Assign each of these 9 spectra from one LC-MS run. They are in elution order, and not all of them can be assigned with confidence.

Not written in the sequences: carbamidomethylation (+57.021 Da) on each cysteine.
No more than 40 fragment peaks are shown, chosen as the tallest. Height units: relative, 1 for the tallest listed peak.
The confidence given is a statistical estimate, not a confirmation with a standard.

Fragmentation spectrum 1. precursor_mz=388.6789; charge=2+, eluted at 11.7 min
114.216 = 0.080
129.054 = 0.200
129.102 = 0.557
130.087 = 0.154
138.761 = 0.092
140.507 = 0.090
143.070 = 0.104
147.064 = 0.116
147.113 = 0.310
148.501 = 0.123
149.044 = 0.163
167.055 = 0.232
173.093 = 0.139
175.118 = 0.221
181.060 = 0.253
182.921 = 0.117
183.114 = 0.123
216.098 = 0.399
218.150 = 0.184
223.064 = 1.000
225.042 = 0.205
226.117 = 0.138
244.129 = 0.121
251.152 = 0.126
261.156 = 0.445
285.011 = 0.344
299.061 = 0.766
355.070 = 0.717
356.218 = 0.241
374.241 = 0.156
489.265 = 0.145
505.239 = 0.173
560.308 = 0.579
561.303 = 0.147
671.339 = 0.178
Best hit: unidentified
Observed mass: 775.343 Da

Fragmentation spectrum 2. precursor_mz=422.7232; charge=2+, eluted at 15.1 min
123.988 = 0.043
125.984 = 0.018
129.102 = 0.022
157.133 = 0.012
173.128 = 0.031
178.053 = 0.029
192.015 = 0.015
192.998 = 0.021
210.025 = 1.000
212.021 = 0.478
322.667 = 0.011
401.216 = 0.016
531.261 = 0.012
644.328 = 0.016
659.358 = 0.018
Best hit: TVPAEAEK, 50% or anything else, 50%
Observed mass: 843.432 Da
Fragment matches: {"129.102": "y1-18", "173.128": "a2", "322.667": "y6(2+)", "644.328": "y6"}

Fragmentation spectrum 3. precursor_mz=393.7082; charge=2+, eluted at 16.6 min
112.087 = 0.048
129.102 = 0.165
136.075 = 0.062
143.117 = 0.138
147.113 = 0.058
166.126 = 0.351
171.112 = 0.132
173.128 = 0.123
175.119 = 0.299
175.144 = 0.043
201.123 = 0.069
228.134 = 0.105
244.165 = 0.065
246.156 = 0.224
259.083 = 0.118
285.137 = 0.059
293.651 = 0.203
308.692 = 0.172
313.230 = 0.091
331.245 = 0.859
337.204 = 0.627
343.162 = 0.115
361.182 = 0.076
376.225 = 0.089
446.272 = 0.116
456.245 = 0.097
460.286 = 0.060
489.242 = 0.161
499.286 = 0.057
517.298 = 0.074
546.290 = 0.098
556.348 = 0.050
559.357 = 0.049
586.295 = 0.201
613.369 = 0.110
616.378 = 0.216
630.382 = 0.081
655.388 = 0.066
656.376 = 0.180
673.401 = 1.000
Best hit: LSPQDAR, 85% or anything else, 15%
Organism: Arabidopsis thaliana | Observed mass: 785.402 Da
Fragment matches: {"112.087": "imm R-17", "173.128": "a2", "175.119": "y1", "201.123": "b2", "246.156": "y2", "285.137": "y5-17(2+)", "293.651": "y5(2+)", "361.182": "y3", "489.242": "y4", "586.295": "y5"}

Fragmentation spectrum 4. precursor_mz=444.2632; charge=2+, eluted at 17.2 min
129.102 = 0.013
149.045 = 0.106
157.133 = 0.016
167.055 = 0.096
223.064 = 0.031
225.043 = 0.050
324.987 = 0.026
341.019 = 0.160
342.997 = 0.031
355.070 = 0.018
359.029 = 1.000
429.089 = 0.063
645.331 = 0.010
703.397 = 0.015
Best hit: AILEADKK, 60% or anything else, 40%
Observed mass: 886.512 Da
Fragment matches: {"129.102": "y1-18", "157.133": "a2", "703.397": "y6"}

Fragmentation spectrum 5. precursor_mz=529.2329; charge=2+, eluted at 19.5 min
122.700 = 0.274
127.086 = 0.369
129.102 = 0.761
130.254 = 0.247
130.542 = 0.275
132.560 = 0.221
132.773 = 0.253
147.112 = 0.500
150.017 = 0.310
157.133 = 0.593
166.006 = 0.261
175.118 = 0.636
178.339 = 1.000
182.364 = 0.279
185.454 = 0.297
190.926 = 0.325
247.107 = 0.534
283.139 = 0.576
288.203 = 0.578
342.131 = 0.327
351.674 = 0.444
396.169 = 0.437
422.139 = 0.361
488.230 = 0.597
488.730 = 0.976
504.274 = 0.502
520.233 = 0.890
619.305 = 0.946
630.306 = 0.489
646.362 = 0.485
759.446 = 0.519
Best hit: no confident match
Observed mass: 1056.451 Da

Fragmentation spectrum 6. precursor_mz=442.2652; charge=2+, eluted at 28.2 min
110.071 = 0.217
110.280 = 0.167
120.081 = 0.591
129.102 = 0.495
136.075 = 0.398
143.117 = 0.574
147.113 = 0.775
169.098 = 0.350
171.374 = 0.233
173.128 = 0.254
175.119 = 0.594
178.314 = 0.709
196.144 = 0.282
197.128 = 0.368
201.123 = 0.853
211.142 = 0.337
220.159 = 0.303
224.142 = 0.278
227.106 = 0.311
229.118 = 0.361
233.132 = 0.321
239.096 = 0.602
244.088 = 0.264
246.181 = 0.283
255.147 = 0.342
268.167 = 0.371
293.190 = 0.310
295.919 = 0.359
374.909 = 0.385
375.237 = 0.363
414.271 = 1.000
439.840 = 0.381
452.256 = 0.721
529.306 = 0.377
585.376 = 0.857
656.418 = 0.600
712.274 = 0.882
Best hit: none found
Observed mass: 882.516 Da

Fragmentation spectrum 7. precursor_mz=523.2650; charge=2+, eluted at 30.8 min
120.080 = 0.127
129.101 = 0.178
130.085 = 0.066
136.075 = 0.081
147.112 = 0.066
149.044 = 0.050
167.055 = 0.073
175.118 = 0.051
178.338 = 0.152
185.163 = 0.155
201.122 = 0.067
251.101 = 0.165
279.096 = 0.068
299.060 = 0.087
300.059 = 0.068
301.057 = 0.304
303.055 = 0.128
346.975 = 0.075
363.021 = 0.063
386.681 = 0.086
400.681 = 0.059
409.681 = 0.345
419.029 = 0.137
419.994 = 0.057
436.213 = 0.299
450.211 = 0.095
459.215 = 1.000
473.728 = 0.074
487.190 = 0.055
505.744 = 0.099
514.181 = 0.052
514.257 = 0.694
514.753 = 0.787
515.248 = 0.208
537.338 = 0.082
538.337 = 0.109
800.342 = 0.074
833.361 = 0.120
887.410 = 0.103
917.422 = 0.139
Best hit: none found
Observed mass: 1044.515 Da

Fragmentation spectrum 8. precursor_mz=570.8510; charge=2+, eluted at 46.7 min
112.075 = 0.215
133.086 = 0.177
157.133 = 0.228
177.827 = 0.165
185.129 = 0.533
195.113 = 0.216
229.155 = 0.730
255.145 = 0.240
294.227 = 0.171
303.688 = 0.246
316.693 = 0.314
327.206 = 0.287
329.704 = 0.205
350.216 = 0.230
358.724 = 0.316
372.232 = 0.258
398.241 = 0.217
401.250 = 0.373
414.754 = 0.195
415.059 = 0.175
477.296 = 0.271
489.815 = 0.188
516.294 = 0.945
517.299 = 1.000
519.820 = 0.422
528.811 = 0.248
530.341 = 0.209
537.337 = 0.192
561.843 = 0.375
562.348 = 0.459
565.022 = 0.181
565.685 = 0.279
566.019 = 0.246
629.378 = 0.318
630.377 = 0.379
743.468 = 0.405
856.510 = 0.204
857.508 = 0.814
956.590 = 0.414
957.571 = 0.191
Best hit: LAVNLIPFPR isolated at M+1, 90%
Observed mass: 1139.687 Da (M+1 peak)
Fragment matches: {"157.133": "a2", "185.129": "b2", "255.145": "y2-17", "327.206": "VNL internal", "398.241": "b4", "516.294": "y4", "517.299": "y4 isotope", "561.843": "p-17(2+)", "562.348": "p-17(2+) isotope", "629.378": "y5", "630.377": "y5 isotope", "856.510": "y7", "857.508": "y7 isotope"}

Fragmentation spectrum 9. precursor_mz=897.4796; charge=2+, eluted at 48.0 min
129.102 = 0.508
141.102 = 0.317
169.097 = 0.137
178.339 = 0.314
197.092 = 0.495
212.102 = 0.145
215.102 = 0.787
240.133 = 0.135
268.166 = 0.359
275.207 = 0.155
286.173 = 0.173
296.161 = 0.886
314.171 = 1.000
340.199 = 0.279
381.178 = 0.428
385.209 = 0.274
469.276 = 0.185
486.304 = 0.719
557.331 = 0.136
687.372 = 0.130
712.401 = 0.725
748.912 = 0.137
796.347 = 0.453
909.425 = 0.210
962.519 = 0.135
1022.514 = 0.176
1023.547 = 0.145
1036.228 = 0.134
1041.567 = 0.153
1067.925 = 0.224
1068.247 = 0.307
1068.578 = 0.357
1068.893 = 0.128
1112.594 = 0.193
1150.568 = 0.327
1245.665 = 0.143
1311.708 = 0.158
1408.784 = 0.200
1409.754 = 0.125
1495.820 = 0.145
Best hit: unknown
Observed mass: 1792.945 Da

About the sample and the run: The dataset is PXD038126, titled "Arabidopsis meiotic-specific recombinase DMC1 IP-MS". The sample analysed here came from Arabidopsis thaliana. The study searched for regulators of the meiotic recombinase DMC1 stability in Arabidopsis by anti-FLAG immunoprecipitation-mass spectrometry of DMC1-FLAG transgenic plants, with empty-vector (FLAG) plants used to remove background interactors. Candidate interactors were analysed for GO enrichment and DMC1 ubiquitination sites were mapped. The sample was digested using trypsin. Instrument used: Orbitrap Fusion Lumos. Fragmentation used: HCD.